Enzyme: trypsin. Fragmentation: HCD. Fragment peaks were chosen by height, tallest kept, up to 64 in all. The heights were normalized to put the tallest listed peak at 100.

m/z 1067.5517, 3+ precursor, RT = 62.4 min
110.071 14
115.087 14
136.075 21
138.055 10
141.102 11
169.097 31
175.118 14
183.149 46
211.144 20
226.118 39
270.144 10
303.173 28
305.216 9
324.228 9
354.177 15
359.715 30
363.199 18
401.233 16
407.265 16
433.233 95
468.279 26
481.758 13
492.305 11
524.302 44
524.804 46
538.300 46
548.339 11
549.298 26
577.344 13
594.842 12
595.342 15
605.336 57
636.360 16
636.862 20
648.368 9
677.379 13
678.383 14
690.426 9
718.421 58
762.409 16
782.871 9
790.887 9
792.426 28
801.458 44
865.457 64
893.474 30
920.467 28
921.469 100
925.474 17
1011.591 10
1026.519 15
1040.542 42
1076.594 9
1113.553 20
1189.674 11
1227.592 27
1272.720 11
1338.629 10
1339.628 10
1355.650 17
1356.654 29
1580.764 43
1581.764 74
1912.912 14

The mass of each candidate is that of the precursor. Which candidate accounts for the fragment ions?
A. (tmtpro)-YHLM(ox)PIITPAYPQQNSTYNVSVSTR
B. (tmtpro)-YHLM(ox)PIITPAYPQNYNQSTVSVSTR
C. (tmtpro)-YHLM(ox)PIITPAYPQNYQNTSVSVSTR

A. Matching the b and y ions to the spectrum gives 22 for A, 17 for B and 17 for C.

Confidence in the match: almost certain, 99%
Identified fragments: 175.118 [y1+], 363.199 [y3+], 549.298 [y5+], 648.368 [y6+], 762.409 [y7+], 925.474 [y8+], 1026.519 [y9+], 1113.553 [y10+], 1227.592 [y11+], 1355.650 [y12+], 1580.764 [y14+], 790.887 [y14++], 468.279 [b1+], 605.336 [b2+], 303.173 [b2++], 718.421 [b3+], 359.715 [b3++], 865.457 [b4+], 433.233 [b4++], 481.758 [b5++], 538.300 [b6++], 594.842 [b7++], 1338.629 [y12-NH3+], 801.458 [b4-CH4SO+], 1011.591 [b6-CH4SO+], 636.360 [b8-H2O++], 577.344 [a2+], 690.426 [a3+], 141.102 [int. PA-CO], 169.097 [int. PA], 183.149 [int. PI-CO], 211.144 [int. PI], 226.118 [int. PQ], 270.144 [int. TPA], 324.228 [int. PII], 354.177 [int. PQQ], 110.071 [Imm-H], 136.075 [Imm-Y], 305.216 [cleaved tag], 595.342 [b7++ iso1], 636.862 [b8-H2O++ iso1], 1339.628 [y12-NH3+ iso1], 1581.764 [y14+ iso1]